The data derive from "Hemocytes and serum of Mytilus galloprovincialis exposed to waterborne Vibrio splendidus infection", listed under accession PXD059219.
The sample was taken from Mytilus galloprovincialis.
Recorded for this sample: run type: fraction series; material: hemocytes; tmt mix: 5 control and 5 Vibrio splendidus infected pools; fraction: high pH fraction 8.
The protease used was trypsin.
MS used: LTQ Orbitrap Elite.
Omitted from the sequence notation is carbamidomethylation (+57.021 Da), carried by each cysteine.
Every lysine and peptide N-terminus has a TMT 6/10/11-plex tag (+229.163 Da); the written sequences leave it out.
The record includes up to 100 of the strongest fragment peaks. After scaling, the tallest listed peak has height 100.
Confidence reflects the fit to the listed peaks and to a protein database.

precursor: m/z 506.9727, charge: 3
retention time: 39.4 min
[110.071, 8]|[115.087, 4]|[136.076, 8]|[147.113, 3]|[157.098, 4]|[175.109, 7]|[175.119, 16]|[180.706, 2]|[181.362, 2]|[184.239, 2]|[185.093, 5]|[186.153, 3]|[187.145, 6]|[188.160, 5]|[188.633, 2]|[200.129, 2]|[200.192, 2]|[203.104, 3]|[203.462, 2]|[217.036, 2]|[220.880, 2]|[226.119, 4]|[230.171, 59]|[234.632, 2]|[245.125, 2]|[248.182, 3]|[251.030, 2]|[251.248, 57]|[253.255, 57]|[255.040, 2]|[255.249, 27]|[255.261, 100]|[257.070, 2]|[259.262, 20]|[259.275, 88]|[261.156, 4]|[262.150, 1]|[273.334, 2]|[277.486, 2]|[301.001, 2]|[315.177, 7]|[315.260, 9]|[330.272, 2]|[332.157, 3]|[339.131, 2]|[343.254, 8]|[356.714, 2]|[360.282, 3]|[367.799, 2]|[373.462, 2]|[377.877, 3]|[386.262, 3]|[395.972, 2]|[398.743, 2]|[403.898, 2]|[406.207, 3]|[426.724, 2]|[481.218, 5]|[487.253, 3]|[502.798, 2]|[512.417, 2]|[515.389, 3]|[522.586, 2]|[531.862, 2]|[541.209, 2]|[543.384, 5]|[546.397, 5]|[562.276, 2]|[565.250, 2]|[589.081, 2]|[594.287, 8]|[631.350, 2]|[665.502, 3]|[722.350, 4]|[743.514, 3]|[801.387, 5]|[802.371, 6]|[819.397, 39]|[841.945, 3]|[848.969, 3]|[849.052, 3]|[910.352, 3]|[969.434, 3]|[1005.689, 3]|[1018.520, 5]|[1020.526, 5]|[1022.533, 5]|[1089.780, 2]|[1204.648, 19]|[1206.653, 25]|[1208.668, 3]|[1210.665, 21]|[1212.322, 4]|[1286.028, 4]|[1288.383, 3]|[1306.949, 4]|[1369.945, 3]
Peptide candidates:
  IKPQSTGSSR	0.90
Elemental formula: C59[13C]8H117N17[15N]2O20
Monoisotopic mass: 1517.8931 Da
Precursor error: +2.1 ppm
Bond coverage: 7 of 9
Residues whose order the peaks leave open: S5-T6, G7-S8
What each peak is: y1+ = 175.12; y2+ = 262.15; y4+ = 406.21; y6+ = 594.29; y7+ = 722.35; y8+ = 819.40; b1+ = 343.25; y2-NH3+ = 245.13; y3-NH3+ = 332.16; y8-H2O+ = 801.39; y8-NH3+ = 802.37; a1+ = 315.26; intact tag = 230.17